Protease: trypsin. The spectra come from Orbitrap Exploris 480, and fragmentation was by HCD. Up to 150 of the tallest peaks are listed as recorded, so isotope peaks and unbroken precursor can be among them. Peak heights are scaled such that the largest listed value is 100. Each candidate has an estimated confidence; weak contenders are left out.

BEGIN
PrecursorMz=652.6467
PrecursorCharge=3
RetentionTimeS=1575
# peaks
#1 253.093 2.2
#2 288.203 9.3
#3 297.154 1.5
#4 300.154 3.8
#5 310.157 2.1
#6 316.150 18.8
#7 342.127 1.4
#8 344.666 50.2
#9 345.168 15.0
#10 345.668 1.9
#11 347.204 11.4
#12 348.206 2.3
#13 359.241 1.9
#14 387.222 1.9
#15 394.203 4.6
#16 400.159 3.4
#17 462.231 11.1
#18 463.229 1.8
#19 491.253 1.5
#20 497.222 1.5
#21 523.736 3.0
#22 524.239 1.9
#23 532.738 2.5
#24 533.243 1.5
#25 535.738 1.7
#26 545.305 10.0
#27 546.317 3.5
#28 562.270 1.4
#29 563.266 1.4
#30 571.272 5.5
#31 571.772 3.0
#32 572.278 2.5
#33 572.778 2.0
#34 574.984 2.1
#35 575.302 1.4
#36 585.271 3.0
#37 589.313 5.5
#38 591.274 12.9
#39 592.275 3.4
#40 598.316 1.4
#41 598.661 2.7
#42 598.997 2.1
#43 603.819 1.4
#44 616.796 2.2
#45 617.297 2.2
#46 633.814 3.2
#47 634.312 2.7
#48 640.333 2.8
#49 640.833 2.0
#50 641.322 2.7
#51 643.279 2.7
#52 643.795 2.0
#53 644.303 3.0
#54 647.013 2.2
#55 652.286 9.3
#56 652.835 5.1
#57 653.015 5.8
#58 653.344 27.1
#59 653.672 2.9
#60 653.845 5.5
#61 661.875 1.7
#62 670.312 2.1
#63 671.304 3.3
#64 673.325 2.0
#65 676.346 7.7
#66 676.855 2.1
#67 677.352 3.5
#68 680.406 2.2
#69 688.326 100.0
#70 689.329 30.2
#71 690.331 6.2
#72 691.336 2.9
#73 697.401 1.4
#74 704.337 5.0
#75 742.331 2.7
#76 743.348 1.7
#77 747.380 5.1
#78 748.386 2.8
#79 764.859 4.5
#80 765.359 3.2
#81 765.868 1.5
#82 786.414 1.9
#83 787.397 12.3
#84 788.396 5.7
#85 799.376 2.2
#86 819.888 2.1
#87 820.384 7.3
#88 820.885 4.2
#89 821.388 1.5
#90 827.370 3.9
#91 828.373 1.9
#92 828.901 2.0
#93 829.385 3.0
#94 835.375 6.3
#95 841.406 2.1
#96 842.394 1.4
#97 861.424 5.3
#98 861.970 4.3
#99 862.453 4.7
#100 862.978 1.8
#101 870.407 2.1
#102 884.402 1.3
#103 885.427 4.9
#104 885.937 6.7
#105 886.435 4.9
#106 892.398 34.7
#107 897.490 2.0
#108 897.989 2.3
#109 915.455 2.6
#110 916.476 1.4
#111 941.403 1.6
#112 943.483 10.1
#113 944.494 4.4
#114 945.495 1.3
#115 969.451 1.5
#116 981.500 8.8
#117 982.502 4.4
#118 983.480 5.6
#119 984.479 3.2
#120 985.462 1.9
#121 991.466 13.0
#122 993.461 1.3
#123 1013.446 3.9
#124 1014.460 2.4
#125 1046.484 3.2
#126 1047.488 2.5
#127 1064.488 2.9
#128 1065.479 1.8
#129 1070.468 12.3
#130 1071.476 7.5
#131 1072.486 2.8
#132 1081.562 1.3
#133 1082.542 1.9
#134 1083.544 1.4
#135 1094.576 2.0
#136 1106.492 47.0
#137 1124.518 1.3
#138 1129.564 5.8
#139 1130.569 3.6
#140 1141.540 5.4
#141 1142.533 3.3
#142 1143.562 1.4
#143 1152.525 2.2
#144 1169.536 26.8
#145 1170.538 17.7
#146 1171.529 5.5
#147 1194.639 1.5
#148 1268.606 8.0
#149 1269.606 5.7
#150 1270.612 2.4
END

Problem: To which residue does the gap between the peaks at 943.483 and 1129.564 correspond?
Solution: The gap amounts to 186.081; the matching residue is tryptophan (W) at residue mass 186.079.

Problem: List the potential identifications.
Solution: GELQFDHWGVVPEDTAR
Assignment confidence: secure, 99%

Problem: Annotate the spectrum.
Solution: y3 at 347.204, y4 at 462.231, y5 at 591.274, y6 at 688.326, y6^2 at 344.666, y7 at 787.397, y7^2 at 394.203, y9 at 943.483, y10 at 1129.564, y11^2 at 633.814, y13^2 at 764.859, y15^2 at 885.427, b3 at 300.154, b7 at 827.370, b8 at 1013.446, b9 at 1070.468, b9^2 at 535.738, b10 at 1169.536, b10^2 at 585.271, b11 at 1268.606, y6-H2O at 670.312, y6-NH3 at 671.304, y14-H2O^2 at 819.888, y14-NH3^2 at 820.384, a7 at 799.376, a10 at 1141.540, internal DH at 253.093, internal PED at 342.127, internal FDH at 400.159, y6^2 iso1 at 345.168, y6^2 iso2 at 345.668, y3 iso1 at 348.206, y5 iso1 at 592.275, y11^2 iso1 at 634.312, y6 iso1 at 689.329, y6 iso2 at 690.331, y6 iso3 at 691.336, y13^2 iso1 at 765.359, y13^2 iso2 at 765.868, y7 iso1 at 788.396, y14-NH3^2 iso1 at 820.885, y14-NH3^2 iso2 at 821.388, b7 iso1 at 828.373, y9 iso1 at 944.494, y9 iso2 at 945.495, b9 iso1 at 1071.476, b9 iso2 at 1072.486, y10 iso1 at 1130.569, b10 iso1 at 1170.538, b11 iso1 at 1269.606, b11 iso2 at 1270.612

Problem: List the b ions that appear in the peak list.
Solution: b3, b7, b8, b9, b10 and b11.

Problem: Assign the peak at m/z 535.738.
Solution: m/z 535.738 is due to b9^2, that is, the first 9 residues (GELQFDHWG), charge 2+.